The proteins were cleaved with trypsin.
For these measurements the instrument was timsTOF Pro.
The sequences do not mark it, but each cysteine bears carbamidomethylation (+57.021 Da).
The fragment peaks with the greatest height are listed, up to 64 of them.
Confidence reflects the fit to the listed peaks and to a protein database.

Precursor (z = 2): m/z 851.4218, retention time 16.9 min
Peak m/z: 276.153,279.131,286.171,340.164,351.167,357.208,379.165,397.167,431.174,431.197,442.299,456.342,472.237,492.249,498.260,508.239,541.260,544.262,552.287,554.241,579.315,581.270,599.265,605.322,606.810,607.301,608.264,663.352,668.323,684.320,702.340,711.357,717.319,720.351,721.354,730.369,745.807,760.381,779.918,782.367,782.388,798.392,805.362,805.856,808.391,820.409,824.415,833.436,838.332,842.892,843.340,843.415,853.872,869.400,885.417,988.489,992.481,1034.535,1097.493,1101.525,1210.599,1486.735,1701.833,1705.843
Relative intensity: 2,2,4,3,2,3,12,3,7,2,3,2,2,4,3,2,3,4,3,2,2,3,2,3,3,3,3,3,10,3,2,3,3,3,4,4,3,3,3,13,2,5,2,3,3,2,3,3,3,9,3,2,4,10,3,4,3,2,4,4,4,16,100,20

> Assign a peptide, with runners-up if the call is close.
#1 SQYLLDLSNPHVCR (very high)

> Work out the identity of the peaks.
351.167 = a3, 379.165 = b3, 397.167 = int. HVC, 492.249 = b4, 554.241 = y4-NH3, 605.322 = b5, 668.323 = y5, 702.340 = b6-H2O, 720.351 = b6, 782.367 = y6, 833.436 = b7, 842.892 = parent-NH3++, 869.400 = y7, 1034.535 = b9, 1097.493 = y9, 1210.599 = y10, 1486.735 = y12, 1701.833 = parent

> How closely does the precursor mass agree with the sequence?
The calculated m/z equals 851.4225; accordingly, the error equals -0.8 ppm.

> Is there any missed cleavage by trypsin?
No missed cleavages.

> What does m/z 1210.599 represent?
mz=1210.599; ion=y10; description=the last 10 residues (LDLSNPHVCR), charge 1+

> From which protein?
Alpha-galactosidase (Amuc_0855, B2UQF3), residues 415 to 428.